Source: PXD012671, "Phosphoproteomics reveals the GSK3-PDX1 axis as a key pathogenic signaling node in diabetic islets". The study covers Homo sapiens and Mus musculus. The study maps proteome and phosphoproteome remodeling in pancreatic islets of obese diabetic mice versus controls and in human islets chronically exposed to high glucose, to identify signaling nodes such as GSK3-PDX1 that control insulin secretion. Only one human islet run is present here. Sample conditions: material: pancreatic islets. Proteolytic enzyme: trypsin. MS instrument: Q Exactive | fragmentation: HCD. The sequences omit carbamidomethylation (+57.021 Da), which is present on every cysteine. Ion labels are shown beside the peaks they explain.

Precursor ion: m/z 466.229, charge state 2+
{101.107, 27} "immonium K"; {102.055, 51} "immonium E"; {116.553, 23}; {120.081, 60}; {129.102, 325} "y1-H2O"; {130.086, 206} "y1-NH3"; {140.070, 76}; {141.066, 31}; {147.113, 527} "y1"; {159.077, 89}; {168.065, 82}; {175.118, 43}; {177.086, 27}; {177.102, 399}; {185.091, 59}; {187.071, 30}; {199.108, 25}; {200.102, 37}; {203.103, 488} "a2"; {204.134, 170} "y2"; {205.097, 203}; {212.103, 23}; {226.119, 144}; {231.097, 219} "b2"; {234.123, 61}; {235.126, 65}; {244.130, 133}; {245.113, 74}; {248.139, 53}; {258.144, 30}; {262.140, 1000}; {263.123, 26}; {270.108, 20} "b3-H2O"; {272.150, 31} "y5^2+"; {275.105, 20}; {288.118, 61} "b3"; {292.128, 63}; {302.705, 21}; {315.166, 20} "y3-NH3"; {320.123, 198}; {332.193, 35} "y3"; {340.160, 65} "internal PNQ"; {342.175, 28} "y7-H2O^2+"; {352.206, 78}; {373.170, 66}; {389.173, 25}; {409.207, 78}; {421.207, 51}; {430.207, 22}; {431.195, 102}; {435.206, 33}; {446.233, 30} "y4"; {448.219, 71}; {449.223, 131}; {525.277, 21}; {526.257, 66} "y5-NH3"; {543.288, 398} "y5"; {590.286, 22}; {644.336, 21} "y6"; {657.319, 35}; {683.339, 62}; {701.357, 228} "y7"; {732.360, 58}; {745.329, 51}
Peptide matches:
1. TEGTPNQGK, 99%
Monoisotopic mass: 930.4407 Da | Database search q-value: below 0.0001 | Source protein: Ribosome-binding protein 1 (RRBP1, Q9P2E9) | Observed mass: 930.443 Da